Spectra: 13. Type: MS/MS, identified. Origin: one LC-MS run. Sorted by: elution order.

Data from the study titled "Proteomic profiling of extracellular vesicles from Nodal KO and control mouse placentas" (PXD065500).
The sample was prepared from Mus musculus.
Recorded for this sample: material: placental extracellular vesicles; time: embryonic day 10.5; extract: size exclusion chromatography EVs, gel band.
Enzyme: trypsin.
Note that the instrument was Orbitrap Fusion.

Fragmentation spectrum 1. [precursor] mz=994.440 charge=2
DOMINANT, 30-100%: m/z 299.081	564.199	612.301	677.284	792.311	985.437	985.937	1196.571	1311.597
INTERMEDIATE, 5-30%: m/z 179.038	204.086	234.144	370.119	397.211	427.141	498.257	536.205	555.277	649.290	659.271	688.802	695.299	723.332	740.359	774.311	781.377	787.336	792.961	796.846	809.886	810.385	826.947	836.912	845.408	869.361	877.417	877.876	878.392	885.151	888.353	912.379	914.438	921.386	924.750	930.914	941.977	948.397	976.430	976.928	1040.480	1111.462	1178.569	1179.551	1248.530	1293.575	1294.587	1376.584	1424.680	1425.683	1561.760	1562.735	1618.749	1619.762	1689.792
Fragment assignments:
m/z 234.144: y2
m/z 397.211: y3
m/z 498.257: y4
m/z 555.277: y5
m/z 612.301: y6
m/z 740.359: y7
m/z 877.417: y8
m/z 1040.480: y9
m/z 1196.571: y11
m/z 1311.597: y12
m/z 1424.680: y13
m/z 1561.760: y14
m/z 781.377: y14 2+
m/z 1618.749: y15
m/z 809.886: y15 2+
m/z 1689.792: y16
m/z 845.408: y16 2+
m/z 299.081: b2
m/z 370.119: b3
m/z 427.141: b4
m/z 564.199: b5
m/z 677.284: b6
m/z 792.311: b7
m/z 948.397: b9
m/z 1111.462: b10
m/z 1248.530: b11
m/z 1376.584: b12
m/z 688.802: b12 2+
m/z 877.876: b16 2+
m/z 921.386: b17 2+
m/z 723.332: y7-NH3
m/z 1178.569: y11-H2O
m/z 1179.551: y11-NH3
m/z 1293.575: y12-H2O
m/z 1294.587: y12-NH3
m/z 659.271: b6-H2O
m/z 787.336: b15-H2O 2+
m/z 869.361: b16-NH3 2+
m/z 912.379: b17-H2O 2+
m/z 536.205: a5
m/z 649.290: a6
m/z 985.437: precursor-H2O 2+
m/z 985.937: precursor-NH3 2+
m/z 810.385: y15 2+ isotope
m/z 1425.683: y13 isotope
m/z 1619.762: y15 isotope
Assignment: C[+58.0055]HAGHLN[+0.9840]GVYHQGGTYSK [fairly confident]

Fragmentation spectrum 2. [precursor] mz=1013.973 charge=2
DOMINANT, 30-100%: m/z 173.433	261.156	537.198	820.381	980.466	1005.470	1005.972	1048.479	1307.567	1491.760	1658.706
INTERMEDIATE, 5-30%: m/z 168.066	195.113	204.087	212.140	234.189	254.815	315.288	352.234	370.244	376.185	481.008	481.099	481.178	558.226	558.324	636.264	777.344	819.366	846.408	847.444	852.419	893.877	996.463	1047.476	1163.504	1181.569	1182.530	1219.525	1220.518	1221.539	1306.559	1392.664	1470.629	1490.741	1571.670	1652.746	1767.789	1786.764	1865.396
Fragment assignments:
m/z 261.156: y2
m/z 376.185: y3
m/z 537.198: y4
m/z 636.264: y5
m/z 846.408: y7
m/z 1047.476: y10
m/z 1219.525: y12
m/z 1306.559: y13
m/z 370.244: b3
m/z 558.324: b5
m/z 980.466: b9
m/z 1490.741: b15
m/z 352.234: b3-H2O
m/z 1005.470: precursor-NH3 2+
m/z 1005.972: precursor-NH3 2+ isotope
m/z 1220.518: y12 isotope
m/z 1221.539: y12 2nd isotope
m/z 1491.760: b15 isotope
Assignment: KIQSTYSGDSGGPLVC[+58.0055]N[+0.9840]NK [fairly confident]

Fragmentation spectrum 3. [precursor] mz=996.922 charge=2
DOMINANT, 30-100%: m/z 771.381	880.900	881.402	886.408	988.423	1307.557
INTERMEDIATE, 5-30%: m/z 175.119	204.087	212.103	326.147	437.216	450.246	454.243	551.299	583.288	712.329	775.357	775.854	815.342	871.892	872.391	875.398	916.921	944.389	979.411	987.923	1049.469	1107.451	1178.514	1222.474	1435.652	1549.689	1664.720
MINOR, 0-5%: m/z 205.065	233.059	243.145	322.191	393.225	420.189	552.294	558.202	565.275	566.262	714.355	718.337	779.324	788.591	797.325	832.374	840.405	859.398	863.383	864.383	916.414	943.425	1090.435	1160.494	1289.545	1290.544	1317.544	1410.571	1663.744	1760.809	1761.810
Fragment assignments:
m/z 175.119: y1
m/z 322.191: y2
m/z 393.225: y3
m/z 450.246: y4
m/z 551.299: y5
m/z 714.355: y6
m/z 771.381: y7
m/z 886.408: y8
m/z 1049.469: y9
m/z 1178.514: y10
m/z 1307.557: y11
m/z 1435.652: y12
m/z 718.337: y12 2+
m/z 1549.689: y13
m/z 775.357: y13 2+
m/z 1663.744: y14
m/z 832.374: y14 2+
m/z 1760.809: y15
m/z 880.900: y15 2+
m/z 916.414: y16 2+
m/z 233.059: b2
m/z 558.202: b5
m/z 815.342: b7
m/z 944.389: b8
m/z 1107.451: b9
m/z 1222.474: b10
m/z 1160.494: y10-H2O
m/z 1289.545: y11-H2O
m/z 1290.544: y11-NH3
m/z 871.892: y15-H2O 2+
m/z 872.391: y15-NH3 2+
m/z 797.325: b7-H2O
m/z 1090.435: b9-NH3
m/z 205.065: a2
m/z 987.923: precursor-H2O 2+
m/z 988.423: precursor-NH3 2+
m/z 212.103: int PN
m/z 243.145: int NK
m/z 326.147: int PNN
m/z 454.243: int PNNK
m/z 583.288: int PNNKE
m/z 712.329: int PNNKEE
m/z 552.294: y5 isotope
m/z 775.854: y13 2+ isotope
m/z 881.402: y15 2+ isotope
m/z 916.921: y16 2+ isotope
m/z 1664.720: y14 isotope
m/z 1761.810: y15 isotope
Assignment: C[+58.0055]APNNKEEYN[+0.9840]GYTGAFR [fairly confident]

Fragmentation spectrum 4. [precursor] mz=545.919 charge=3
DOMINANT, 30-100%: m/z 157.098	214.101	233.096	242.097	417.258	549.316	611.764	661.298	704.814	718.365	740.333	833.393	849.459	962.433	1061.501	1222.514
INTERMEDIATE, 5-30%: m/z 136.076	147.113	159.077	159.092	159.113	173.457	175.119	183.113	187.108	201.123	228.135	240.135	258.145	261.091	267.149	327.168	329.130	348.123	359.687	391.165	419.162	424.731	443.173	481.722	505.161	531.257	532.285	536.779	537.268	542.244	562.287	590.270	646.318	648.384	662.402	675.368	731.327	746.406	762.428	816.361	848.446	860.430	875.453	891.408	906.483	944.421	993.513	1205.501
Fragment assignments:
m/z 147.113: y1
m/z 417.258: y3
m/z 532.285: y4
m/z 718.365: y5
m/z 359.687: y5 2+
m/z 833.393: y6
m/z 962.433: y7
m/z 481.722: y7 2+
m/z 1061.501: y8
m/z 531.257: y8 2+
m/z 1222.514: y9
m/z 611.764: y9 2+
m/z 661.298: y10 2+
m/z 704.814: y11 2+
m/z 740.333: y12 2+
m/z 157.098: b2
m/z 228.135: b3
m/z 816.361: y6-NH3
m/z 944.421: y7-H2O
m/z 1205.501: y9-NH3
m/z 731.327: y12-H2O 2+
m/z 159.077: int AS
m/z 159.113: int SV-CO
m/z 187.108: int SV
m/z 233.096: int VC[+58.0055]-CO
m/z 240.135: int VAS-H2O
m/z 258.145: int VAS
m/z 261.091: int VC[+58.0055]
m/z 348.123: int SVC[+58.0055]
m/z 419.162: int ASVC[+58.0055]
m/z 505.161: int C[+58.0055]VED
m/z 159.092: immonium W
Assignment: GVASVC[+58.0055]VEDWN[+0.9840]NRK [fairly confident]

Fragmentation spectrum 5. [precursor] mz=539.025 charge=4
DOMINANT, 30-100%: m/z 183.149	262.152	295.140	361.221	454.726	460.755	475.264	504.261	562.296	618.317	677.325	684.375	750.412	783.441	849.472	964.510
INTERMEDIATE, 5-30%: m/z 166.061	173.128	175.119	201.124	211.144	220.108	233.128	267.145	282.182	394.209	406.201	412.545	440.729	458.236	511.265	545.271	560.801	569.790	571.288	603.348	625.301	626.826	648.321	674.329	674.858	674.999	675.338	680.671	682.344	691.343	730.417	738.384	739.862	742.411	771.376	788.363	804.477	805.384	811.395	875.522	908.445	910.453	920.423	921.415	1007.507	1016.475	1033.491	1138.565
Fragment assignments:
m/z 175.119: y1
m/z 262.152: y2
m/z 361.221: y3
m/z 475.264: y4
m/z 562.296: y5
m/z 677.325: y6
m/z 805.384: y7
m/z 1033.491: y9
m/z 648.321: y16 3+
m/z 680.671: y17 3+
m/z 211.144: b2
m/z 771.376: b6
m/z 511.265: b8 2+
m/z 560.801: b9 2+
m/z 674.858: b11 2+
m/z 458.236: y4-NH3
m/z 545.271: y5-NH3
m/z 788.363: y7-NH3
m/z 1016.475: y9-NH3
m/z 183.149: a2
m/z 674.329: int PYHYI
m/z 811.395: int PYHYIH
Assignment: IPPYHYIHVLDQN[Deamidated]SNVSR [confident]

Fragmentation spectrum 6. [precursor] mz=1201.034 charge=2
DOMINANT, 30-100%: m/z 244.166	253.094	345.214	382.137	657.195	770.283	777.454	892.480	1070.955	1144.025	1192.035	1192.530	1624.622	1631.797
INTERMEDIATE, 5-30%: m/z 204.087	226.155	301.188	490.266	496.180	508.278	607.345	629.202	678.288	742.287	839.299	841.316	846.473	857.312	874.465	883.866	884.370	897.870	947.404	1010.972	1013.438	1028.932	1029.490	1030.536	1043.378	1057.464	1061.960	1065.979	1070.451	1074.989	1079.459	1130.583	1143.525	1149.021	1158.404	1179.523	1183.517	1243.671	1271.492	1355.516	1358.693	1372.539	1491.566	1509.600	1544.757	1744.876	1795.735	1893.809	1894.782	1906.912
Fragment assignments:
m/z 244.166: y2
m/z 345.214: y3
m/z 508.278: y4
m/z 607.345: y5
m/z 777.454: y7
m/z 892.480: y8
m/z 1130.583: y10
m/z 1243.671: y11
m/z 1358.693: y12
m/z 1544.757: y14
m/z 1631.797: y15
m/z 1744.876: y16
m/z 1074.989: y19 2+
m/z 1143.525: y20 2+
m/z 253.094: b2
m/z 382.137: b3
m/z 496.180: b4
m/z 657.195: b5
m/z 770.283: b6
m/z 857.312: b7
m/z 1043.378: b9
m/z 1158.404: b10
m/z 1271.492: b11
m/z 1372.539: b12
m/z 1509.600: b13
m/z 1624.622: b14
m/z 897.870: b16 2+
m/z 1893.809: b17
m/z 947.404: b17 2+
m/z 1028.932: b18 2+
m/z 1079.459: b19 2+
m/z 226.155: y2-H2O
m/z 490.266: y4-H2O
m/z 874.465: y8-H2O
m/z 1065.979: y19-H2O 2+
m/z 839.299: b7-H2O
m/z 1355.516: b12-NH3
m/z 1070.451: b19-H2O 2+
m/z 1070.955: b19-NH3 2+
m/z 629.202: a5
m/z 742.287: a6
m/z 1192.035: precursor-H2O 2+
m/z 1192.530: precursor-NH3 2+
m/z 1144.025: y20 2+ isotope
m/z 1894.782: b17 isotope
Assignment: DHENC[+58.0055]ISGEDITHN[+0.9840]GIVYTPK [fairly confident]

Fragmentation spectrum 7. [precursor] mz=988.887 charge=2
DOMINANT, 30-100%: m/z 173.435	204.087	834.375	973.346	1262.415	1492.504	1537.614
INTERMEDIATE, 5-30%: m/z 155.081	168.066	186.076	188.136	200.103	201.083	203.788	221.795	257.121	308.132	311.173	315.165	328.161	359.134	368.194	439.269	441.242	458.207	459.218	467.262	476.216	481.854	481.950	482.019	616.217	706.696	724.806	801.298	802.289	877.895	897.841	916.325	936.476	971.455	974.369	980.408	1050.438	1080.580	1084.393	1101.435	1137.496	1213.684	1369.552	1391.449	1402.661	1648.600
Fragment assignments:
m/z 308.132: y2
m/z 616.217: y4
m/z 801.298: y6
m/z 916.325: y7
m/z 973.346: y8
m/z 1101.435: y9
m/z 1262.415: y10
m/z 1391.449: y11
m/z 1492.504: y12
m/z 1648.600: y14
m/z 1084.393: y9-NH3
m/z 311.173: b4-H2O
m/z 368.194: b5-H2O
m/z 467.262: b6-H2O
m/z 980.408: precursor-NH3 2+
m/z 315.165: int GGVT
m/z 802.289: y6 isotope
Assignment: GTLGGVTEC[+58.0055]QGN[+0.9840]GQC[+58.0055]FC[+58.0055]K [fairly confident]

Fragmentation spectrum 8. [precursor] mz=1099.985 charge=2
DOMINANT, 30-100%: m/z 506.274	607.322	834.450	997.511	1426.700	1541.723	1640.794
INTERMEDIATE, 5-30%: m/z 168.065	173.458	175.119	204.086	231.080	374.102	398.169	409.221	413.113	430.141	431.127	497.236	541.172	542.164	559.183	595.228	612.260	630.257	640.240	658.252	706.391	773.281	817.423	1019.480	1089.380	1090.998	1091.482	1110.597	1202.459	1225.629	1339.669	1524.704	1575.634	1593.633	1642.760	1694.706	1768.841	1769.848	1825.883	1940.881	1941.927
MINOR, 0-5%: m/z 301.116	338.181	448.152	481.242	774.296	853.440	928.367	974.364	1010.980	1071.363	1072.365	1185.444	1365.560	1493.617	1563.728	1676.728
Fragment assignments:
m/z 175.119: y1
m/z 338.181: y2
m/z 409.221: y3
m/z 506.274: y4
m/z 607.322: y5
m/z 706.391: y6
m/z 834.450: y7
m/z 997.511: y8
m/z 1110.597: y9
m/z 1225.629: y10
m/z 1339.669: y11
m/z 1426.700: y12
m/z 1541.723: y13
m/z 1640.794: y14
m/z 1768.841: y15
m/z 1825.883: y16
m/z 1940.881: y17
m/z 1019.480: y18 2+
m/z 374.102: b3
m/z 431.127: b4
m/z 559.183: b5
m/z 658.252: b6
m/z 773.281: b7
m/z 974.364: b9
m/z 1089.380: b10
m/z 1202.459: b11
m/z 817.423: y7-NH3
m/z 1524.704: y13-NH3
m/z 1010.980: y18-NH3 2+
m/z 413.113: b4-H2O
m/z 541.172: b5-H2O
m/z 542.164: b5-NH3
m/z 640.240: b6-H2O
m/z 1071.363: b10-H2O
m/z 1072.365: b10-NH3
m/z 1185.444: b11-NH3
m/z 1575.634: b14-NH3
m/z 231.080: a2
m/z 630.257: a6
m/z 1090.998: precursor-H2O 2+
m/z 1091.482: precursor-NH3 2+
m/z 301.116: int N[+0.9840]GQ
m/z 398.169: int PN[+0.9840]GQ
m/z 497.236: int PN[+0.9840]GQV
m/z 612.260: int PN[+0.9840]GQVD
m/z 774.296: b7 isotope
m/z 1769.848: y15 isotope
Assignment: C[+58.0055]PN[+0.9840]GQVDSNDIYQVTPAYR [fairly confident]

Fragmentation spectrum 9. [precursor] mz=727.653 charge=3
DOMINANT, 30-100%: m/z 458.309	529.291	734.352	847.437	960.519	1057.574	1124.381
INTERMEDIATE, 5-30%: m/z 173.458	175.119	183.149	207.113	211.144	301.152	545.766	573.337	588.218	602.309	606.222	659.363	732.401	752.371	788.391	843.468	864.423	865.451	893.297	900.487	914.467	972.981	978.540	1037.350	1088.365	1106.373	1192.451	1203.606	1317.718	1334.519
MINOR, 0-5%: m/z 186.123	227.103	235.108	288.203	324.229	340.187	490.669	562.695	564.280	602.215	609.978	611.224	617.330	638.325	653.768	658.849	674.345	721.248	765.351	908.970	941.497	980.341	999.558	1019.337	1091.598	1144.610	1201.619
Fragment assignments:
m/z 175.119: y1
m/z 288.203: y2
m/z 458.309: y4
m/z 573.337: y5
m/z 734.352: y6
m/z 847.437: y7
m/z 960.519: y8
m/z 1057.574: y9
m/z 529.291: y9 2+
m/z 1144.610: y10
m/z 1201.619: y11
m/z 606.222: b6
m/z 721.248: b7
m/z 893.297: b9
m/z 490.669: b10 2+
m/z 1037.350: b11
m/z 1124.381: b12
m/z 562.695: b12 2+
m/z 611.224: b13 2+
m/z 1334.519: b14
m/z 1019.337: b11-H2O
m/z 1106.373: b12-H2O
m/z 602.215: b13-H2O 2+
m/z 183.149: int PL-CO
m/z 186.123: int GK
m/z 211.144: int PL
m/z 301.152: int GKD
m/z 324.229: int PLL
Assignment: GGKDSC[+58.0055]N[+0.9840]GDSGSPLLC[+58.0055]DGILR [fairly confident]

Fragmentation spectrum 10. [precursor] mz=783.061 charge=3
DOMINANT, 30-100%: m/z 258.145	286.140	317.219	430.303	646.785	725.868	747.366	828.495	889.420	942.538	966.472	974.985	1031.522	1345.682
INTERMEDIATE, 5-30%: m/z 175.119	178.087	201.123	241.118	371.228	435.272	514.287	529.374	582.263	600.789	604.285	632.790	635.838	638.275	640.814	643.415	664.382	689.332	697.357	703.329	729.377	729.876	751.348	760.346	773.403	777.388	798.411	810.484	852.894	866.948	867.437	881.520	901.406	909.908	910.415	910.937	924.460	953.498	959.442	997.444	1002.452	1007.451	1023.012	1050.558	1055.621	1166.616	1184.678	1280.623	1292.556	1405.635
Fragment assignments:
m/z 317.219: y3
m/z 430.303: y4
m/z 529.374: y5
m/z 643.415: y6
m/z 828.495: y8
m/z 942.538: y9
m/z 1055.621: y10
m/z 1184.678: y11
m/z 1345.682: y12
m/z 729.876: y13 2+
m/z 798.411: y14 2+
m/z 866.948: y15 2+
m/z 924.460: y16 2+
m/z 974.985: y17 2+
m/z 1031.522: y18 2+
m/z 286.140: b3
m/z 889.420: b8
m/z 582.263: b10 2+
m/z 1292.556: b11
m/z 646.785: b11 2+
m/z 1405.635: b12
m/z 703.329: b12 2+
m/z 760.346: b13 2+
m/z 852.894: b15 2+
m/z 909.908: b16 2+
m/z 959.442: b17 2+
m/z 966.472: y17-NH3 2+
m/z 1023.012: y18-NH3 2+
m/z 638.275: b11-NH3 2+
m/z 751.348: b13-H2O 2+
m/z 901.406: b16-NH3 2+
m/z 258.145: a3
m/z 777.388: precursor-NH3 3+
m/z 867.437: y15 2+ isotope
m/z 910.415: b16 2+ isotope
Assignment: N[+0.9840]GLLTDHHIC[+58.0055]EINGQNVIGLK [fairly confident]

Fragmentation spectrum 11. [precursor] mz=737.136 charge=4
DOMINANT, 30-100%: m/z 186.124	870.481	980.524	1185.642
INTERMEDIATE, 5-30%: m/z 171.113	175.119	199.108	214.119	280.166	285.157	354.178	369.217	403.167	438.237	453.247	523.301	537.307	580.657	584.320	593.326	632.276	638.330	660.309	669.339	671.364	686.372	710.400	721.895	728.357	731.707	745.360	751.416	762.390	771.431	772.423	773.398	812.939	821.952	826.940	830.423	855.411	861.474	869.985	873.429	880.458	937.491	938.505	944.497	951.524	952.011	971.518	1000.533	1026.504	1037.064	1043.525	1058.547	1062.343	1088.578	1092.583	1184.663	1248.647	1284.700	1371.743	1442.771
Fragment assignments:
m/z 175.119: y1
m/z 523.301: y4
m/z 638.330: y5
m/z 751.416: y6
m/z 951.524: y8
m/z 1088.578: y9
m/z 1185.642: y10
m/z 593.326: y10 2+
m/z 1284.700: y11
m/z 1371.743: y12
m/z 686.372: y12 2+
m/z 1442.771: y13
m/z 721.895: y13 2+
m/z 771.431: y14 2+
m/z 821.952: y15 2+
m/z 870.481: y16 2+
m/z 580.657: y16 3+
m/z 952.011: y17 2+
m/z 980.524: y18 2+
m/z 1037.064: y19 2+
m/z 944.497: y26 3+
m/z 214.119: b2
m/z 285.157: b3
m/z 632.276: b6
m/z 745.360: b7
m/z 1043.525: b10
m/z 584.320: y10-H2O 2+
m/z 812.939: y15-H2O 2+
m/z 861.474: y16-H2O 2+
m/z 971.518: y18-H2O 2+
m/z 1092.583: y20-NH3 2+
m/z 354.178: b4-H2O
m/z 453.247: b5-H2O
m/z 855.411: b8-H2O
m/z 1026.504: b10-NH3
m/z 186.124: a2
m/z 171.113: int VA
m/z 199.108: int PT
m/z 369.217: int PTVA
m/z 403.167: int C[+58.0055]LQ
Assignment: NVASVC[+58.0055]LQIGYPTVASVPHSIIN[+0.9840]GYKR [fairly confident]

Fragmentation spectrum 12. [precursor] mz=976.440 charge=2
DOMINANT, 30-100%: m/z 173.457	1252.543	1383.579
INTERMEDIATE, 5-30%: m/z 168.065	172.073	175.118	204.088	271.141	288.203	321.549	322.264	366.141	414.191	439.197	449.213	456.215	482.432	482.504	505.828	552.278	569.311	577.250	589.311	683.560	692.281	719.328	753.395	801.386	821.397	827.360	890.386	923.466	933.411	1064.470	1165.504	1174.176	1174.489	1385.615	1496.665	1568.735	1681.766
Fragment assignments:
m/z 577.250: y5
m/z 692.281: y6
m/z 933.411: y8
m/z 1064.470: y9
m/z 1165.504: y10
m/z 1252.543: y11
m/z 1383.579: y12
m/z 1496.665: y13
m/z 1681.766: y15
m/z 172.073: b2
m/z 271.141: b3
m/z 456.215: b5
m/z 569.311: b6
m/z 439.197: b5-NH3
m/z 552.278: b6-NH3
Assignment: NGVNALMSTMLQN[Deamidated]GDEEK [confident]

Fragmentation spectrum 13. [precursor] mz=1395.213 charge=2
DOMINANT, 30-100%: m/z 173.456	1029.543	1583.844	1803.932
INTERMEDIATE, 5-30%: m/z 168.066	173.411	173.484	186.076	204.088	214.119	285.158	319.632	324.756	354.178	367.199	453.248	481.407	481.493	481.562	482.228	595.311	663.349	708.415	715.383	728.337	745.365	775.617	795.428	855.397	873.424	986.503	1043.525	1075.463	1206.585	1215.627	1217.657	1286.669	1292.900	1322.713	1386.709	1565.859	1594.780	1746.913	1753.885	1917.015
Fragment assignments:
m/z 367.199: y3
m/z 482.228: y4
m/z 595.311: y5
m/z 795.428: y7
m/z 1029.543: y9
m/z 1215.627: y11
m/z 1286.669: y12
m/z 1583.844: y15
m/z 1746.913: y16
m/z 1803.932: y17
m/z 1917.015: y18
m/z 214.119: b2
m/z 285.158: b3
m/z 745.365: b7
m/z 873.424: b8
m/z 986.503: b9
m/z 1043.525: b10
m/z 1206.585: b11
m/z 1565.859: y15-H2O
m/z 354.178: b4-H2O
m/z 453.248: b5-H2O
m/z 728.337: b7-NH3
m/z 855.397: b8-H2O
m/z 1386.709: precursor-NH3 2+
m/z 663.349: int PHSIIN[+0.9840]
Assignment: NVASVC[+58.0055]LQIGYPTVASVPHSIIN[+0.9840]GYK [fairly confident]